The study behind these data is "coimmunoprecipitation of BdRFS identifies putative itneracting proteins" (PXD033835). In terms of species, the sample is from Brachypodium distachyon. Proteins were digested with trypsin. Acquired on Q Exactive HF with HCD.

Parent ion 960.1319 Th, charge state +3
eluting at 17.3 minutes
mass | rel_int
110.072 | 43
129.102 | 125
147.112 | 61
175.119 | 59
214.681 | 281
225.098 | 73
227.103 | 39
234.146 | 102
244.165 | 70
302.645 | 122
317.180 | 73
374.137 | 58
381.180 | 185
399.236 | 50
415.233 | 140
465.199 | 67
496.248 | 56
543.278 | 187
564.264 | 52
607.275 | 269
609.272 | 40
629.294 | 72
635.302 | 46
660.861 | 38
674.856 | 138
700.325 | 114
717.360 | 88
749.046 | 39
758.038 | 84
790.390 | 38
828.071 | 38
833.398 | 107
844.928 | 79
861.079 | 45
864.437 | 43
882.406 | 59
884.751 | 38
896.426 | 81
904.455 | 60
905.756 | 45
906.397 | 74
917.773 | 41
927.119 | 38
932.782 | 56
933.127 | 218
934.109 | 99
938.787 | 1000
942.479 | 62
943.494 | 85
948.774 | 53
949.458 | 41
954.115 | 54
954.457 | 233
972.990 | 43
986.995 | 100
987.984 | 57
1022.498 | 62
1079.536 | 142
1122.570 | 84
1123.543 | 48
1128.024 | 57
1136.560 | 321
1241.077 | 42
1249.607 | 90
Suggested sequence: RLENFGFIQSRPGGEFHANNPEM(ox)SK
Probability correct: 0.99
Mods: oxidation on M23
Monoisotopic mass: 2877.3617 Da
Mass error: +4.2 ppm
Backbone bonds with an ion: 12 of 24
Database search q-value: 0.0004
Protein: glutamate synthase (ferredoxin) (LOC100827937, I1GRK9)
Protein positions: 874-898
Residues whose order the peaks leave open: R1-E3, N4-G6, I8-R11, P12-E15, F16-H17, P21-E22
Marked peaks: 1136.560 (b20++); 607.275 (y5+); 954.457 (precursor-NH3+++); 543.278 (y5-CH4SO+); 381.180 (y3+); 1079.536 (b19++); 674.856 (b11++); 129.102 (y1-H2O+); 234.146 (y2+); 986.995 (b17++); 1249.607 (b22++); 717.360 (b6+); 844.928 (b15++); 906.397 (y8+); 317.180 (y3-CH4SO+); 1022.498 (b18++); 147.112 (y1+); 374.137 (internal-PEM(ox)); 1128.024 (b20-NH3++); 496.248 (b4-NH3+); 954.115 (precursor-H2O+++); 399.236 (b3+); 864.437 (b7+); 110.072 (imm(H)); 1241.077 (b22-NH3++)